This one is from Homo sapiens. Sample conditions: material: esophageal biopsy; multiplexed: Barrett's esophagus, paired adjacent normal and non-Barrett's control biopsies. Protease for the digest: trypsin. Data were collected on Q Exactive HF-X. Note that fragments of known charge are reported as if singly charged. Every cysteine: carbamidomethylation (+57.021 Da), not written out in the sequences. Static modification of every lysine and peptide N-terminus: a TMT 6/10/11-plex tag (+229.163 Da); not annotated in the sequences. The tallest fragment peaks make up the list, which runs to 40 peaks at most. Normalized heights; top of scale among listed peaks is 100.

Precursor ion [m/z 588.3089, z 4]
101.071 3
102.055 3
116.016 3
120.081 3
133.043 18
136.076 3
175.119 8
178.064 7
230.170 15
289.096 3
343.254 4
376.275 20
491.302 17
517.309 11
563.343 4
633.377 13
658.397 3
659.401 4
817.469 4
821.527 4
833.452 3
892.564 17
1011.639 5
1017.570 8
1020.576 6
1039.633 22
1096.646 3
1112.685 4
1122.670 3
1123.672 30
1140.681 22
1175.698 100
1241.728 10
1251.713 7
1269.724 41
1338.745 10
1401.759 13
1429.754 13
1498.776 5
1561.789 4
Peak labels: 376.275: y1 +K, 491.302: y2 +D, 633.377: y4 +AA, 821.527: b3 +YKA, 892.564: b4 +A, 1039.633: b5 +F, 1140.681: b6 +T, 1269.724: b7 +E, 1429.754: b8 +C, 1122.670: b6-H2O, 1251.713: b7-H2O, 1011.639: a5, 1112.685: a6, 1241.728: a7, 1401.759: a8, 289.096: internal CQ, 101.071: immonium Q, 102.055: immonium E, 120.081: immonium F, 133.043: immonium C(cam), 136.076: immonium Y, 230.170: whole tag
Proposed sequence: YKAAFTECCQAADK
Posterior probability: 99%
Formula: C94[13C]12H167N22[15N]3O30S2
Calculated mass: 2349.2066 Da
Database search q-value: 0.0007
Protein: Albumin (ALB, P02768)
Location: 185-198
Taxon: Homo sapiens
Observed mass: 2349.206 Da
Order not fixed by the main ion series: Y1-A3, C9-Q10